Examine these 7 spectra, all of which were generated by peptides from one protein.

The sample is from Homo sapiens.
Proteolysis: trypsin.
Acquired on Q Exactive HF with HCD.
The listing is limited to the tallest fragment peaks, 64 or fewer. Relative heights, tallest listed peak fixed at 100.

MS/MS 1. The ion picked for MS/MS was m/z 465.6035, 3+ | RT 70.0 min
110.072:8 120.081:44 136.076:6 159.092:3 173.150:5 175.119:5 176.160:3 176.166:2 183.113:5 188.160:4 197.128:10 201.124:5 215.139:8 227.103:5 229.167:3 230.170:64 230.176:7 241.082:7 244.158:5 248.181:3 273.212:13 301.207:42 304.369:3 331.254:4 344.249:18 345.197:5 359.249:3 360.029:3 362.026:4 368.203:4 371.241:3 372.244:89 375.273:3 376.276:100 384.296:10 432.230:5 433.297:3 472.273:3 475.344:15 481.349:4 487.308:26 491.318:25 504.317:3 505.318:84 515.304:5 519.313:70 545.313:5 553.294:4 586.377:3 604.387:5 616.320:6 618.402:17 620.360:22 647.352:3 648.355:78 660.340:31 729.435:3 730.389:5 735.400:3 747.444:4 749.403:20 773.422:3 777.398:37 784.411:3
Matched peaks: 120.081 is imm(F), 230.170 is whole tag, 244.158 is y2-18^2, 273.212 is a1, 301.207 is b1, 344.249 is a2, 359.249 is y1-17, 372.244 is b2, 376.276 is y1, 487.308 is y2-18, 491.318 is a3, 505.318 is y2, 519.313 is b3, 618.402 is y3, 620.360 is a4, 648.355 is b4, 729.435 is y4-18, 747.444 is y4, 749.403 is a5, 777.398 is b5
Candidates, best first:
1) [TMT6plex]-AAFEELEK[TMT6plex] - confident, 99%

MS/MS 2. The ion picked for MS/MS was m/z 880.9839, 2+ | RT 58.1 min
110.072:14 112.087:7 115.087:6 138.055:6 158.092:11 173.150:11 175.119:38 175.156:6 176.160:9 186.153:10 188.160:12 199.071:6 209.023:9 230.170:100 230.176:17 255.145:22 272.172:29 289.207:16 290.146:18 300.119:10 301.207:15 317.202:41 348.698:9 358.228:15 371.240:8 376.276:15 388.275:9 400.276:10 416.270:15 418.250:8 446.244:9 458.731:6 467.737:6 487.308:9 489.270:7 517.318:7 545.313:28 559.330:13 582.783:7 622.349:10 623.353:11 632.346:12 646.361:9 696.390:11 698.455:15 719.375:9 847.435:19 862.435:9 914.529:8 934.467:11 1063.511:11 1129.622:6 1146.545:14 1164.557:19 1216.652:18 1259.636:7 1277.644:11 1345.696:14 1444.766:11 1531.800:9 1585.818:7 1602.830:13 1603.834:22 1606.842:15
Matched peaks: 112.087 is imm(R-17), 158.092 is y1-17, 175.119 is y1, 230.170 is whole tag, 255.145 is y2-17, 272.172 is y2, 289.207 is a1, 317.202 is b1, 371.240 is y3, 388.275 is a2, 416.270 is b2, 517.318 is a3, 545.313 is b3, 632.346 is b4, 698.455 is y6, 719.375 is b5, 847.435 is b6, 914.529 is y8, 934.467 is b7, 1063.511 is b8, 1129.622 is y10, 1146.545 is b9-18, 1164.557 is b9, 1216.652 is y11, 1259.636 is b10-18, 1277.644 is b10, 1345.696 is y12, 1444.766 is y13
Candidates, best first:
1) [TMT6plex]-SVESSQSETLIVPR - confident, 99%

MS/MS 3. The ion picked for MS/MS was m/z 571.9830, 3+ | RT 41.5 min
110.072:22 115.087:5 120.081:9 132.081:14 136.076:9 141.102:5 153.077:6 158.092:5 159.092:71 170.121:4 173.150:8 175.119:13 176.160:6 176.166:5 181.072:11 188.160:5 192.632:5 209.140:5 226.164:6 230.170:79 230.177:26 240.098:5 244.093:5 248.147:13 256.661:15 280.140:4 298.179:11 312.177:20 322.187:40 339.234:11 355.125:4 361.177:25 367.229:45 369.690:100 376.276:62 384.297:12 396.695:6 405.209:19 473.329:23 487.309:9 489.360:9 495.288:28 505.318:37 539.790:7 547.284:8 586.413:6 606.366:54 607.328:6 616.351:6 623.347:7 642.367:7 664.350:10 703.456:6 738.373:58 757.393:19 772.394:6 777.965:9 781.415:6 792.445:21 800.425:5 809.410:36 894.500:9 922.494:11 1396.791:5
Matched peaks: 110.072 is imm(H), 159.092 is imm(W), 230.170 is whole tag, 244.093 is internal-QD, 248.147 is b2^2, 312.177 is b3^2, 339.234 is a1, 361.177 is b4-17^2, 367.229 is b1, 369.690 is b4^2, 376.276 is y1, 396.695 is b5-17^2, 405.209 is b5^2, 487.309 is y2-18, 495.288 is b2, 505.318 is y2, 606.366 is y3, 623.347 is b3, 738.373 is b4, 781.415 is a5, 792.445 is y4, 809.410 is b5, 894.500 is a6, 922.494 is b6
Candidates, best first:
1) [TMT6plex]-HQQDALWTEK[TMT6plex] - confident, 99%

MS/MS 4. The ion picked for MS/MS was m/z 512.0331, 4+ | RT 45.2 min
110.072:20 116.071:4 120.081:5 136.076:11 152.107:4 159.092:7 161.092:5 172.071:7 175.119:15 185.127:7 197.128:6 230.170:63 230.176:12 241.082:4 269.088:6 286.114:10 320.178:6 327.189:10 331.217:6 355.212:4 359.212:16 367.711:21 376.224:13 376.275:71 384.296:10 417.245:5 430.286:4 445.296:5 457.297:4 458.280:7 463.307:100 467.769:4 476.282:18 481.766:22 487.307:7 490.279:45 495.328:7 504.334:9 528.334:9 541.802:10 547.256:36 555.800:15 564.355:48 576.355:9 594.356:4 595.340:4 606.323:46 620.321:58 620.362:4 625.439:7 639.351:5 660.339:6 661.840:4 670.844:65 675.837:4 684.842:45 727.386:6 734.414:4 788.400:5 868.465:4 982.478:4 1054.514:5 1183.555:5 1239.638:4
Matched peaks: 110.072 is imm(H), 230.170 is whole tag, 327.189 is b6^3, 331.217 is a1, 359.212 is b1, 367.711 is b4-17^2, 376.224 is b4^2, 376.275 is y1, 417.245 is b5-17^2, 430.286 is a2, 445.296 is y2-18, 458.280 is b2, 463.307 is y2, 481.766 is b6-17^2, 490.279 is b6^2, 555.800 is b7^2, 564.355 is y3, 595.340 is b3, 620.321 is b8^2, 675.837 is b9-18^2, 684.842 is b9^2, 734.414 is b4-17, 1239.638 is b8
Candidates, best first:
1) [TMT6plex]-EVHRVEMEELTSK[TMT6plex] - confident, 99%

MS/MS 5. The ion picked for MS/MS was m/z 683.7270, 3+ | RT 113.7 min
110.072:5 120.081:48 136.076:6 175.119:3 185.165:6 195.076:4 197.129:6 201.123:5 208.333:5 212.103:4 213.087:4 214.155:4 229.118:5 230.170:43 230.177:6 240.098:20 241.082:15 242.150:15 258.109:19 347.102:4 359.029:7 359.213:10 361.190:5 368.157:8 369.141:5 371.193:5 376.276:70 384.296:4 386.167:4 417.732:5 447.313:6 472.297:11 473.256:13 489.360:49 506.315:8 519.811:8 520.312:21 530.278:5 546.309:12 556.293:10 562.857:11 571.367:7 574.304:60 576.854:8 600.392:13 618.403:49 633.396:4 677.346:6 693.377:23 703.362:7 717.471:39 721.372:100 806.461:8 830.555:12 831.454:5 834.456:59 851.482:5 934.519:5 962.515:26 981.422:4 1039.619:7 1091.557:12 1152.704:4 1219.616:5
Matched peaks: 120.081 is imm(F), 201.123 is internal-VE-28, 214.155 is internal-LQ-28, 229.118 is internal-VE, 230.170 is whole tag, 240.098 is internal-QE-18, 242.150 is internal-LQ, 258.109 is internal-QE, 359.213 is b1, 368.157 is internal-QEQ-18, 371.193 is internal-LQE, 376.276 is y1, 386.167 is internal-QEQ, 473.256 is b2, 489.360 is y2, 546.309 is a3, 556.293 is b3-18, 574.304 is b3, 600.392 is y3-18, 618.403 is y3, 693.377 is a4, 703.362 is b4-18, 717.471 is y4, 721.372 is b4, 806.461 is a5, 830.555 is y5, 834.456 is b5, 934.519 is a6, 962.515 is b6, 1091.557 is b7, 1219.616 is b8
Candidates, best first:
1) [TMT6plex]-ENTFLQEQLVELK[TMT6plex] - confident, 99%

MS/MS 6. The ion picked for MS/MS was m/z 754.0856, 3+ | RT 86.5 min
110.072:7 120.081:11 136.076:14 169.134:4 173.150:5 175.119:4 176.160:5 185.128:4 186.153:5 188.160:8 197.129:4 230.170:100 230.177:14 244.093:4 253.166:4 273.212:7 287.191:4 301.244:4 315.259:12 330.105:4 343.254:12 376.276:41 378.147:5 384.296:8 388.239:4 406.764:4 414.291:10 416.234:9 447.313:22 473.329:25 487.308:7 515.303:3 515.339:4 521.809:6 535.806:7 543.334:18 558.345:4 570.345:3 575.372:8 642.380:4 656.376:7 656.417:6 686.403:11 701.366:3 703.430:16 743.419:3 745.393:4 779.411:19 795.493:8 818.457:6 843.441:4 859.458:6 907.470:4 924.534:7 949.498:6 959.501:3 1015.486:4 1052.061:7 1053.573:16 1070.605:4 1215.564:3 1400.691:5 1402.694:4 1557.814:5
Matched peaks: 230.170 is whole tag, 244.093 is internal-DQ, 315.259 is a1, 343.254 is b1, 376.276 is y1, 406.764 is b5^2, 414.291 is b2, 447.313 is y2, 515.339 is a3, 535.806 is b7^2, 543.334 is b3, 558.345 is y3-17, 575.372 is y3, 656.376 is b9^2, 656.417 is b4, 686.403 is y4-17, 703.430 is y4, 779.411 is b11^2, 795.493 is b5-17, 818.457 is y5, 843.441 is b12^2, 859.458 is y12^2, 907.470 is b13^2, 924.534 is b6-17, 949.498 is y6, 959.501 is y14^2, 1053.573 is b7-17, 1070.605 is b7, 1557.814 is b11
Candidates, best first:
1) [TMT6plex]-IAELREELQMDQQAK[TMT6plex] - confident, 99%

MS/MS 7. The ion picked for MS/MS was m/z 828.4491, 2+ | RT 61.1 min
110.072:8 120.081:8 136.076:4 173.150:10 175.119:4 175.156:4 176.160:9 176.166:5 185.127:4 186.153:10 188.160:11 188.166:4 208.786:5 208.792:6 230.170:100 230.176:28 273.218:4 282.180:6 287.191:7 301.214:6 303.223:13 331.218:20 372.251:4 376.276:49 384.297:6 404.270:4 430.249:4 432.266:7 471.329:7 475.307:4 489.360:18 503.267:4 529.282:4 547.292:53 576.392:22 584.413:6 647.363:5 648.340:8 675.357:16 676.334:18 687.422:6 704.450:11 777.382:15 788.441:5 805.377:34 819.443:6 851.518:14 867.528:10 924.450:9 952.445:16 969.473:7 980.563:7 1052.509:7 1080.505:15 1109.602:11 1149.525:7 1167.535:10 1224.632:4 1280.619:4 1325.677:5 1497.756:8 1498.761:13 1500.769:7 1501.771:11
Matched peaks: 120.081 is imm(F), 230.170 is whole tag, 303.223 is a1, 331.218 is b1, 376.276 is y1, 404.270 is a2, 432.266 is b2, 489.360 is y2, 529.282 is b3-18, 547.292 is b3, 576.392 is y3, 648.340 is a4, 676.334 is b4, 687.422 is y4-17, 704.450 is y4, 777.382 is a5, 805.377 is b5, 819.443 is p-18^2, 851.518 is y5, 924.450 is a6, 952.445 is b6, 980.563 is y6, 1052.509 is a7, 1080.505 is b7, 1109.602 is y7, 1149.525 is b8-18, 1167.535 is b8, 1224.632 is y8, 1280.619 is b9, 1325.677 is y9
Candidates, best first:
1) [TMT6plex]-TTDEEFQSLK[TMT6plex] - confident, 99%

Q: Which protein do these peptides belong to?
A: Golgin subfamily A member 4 (GOLGA4, Q13439).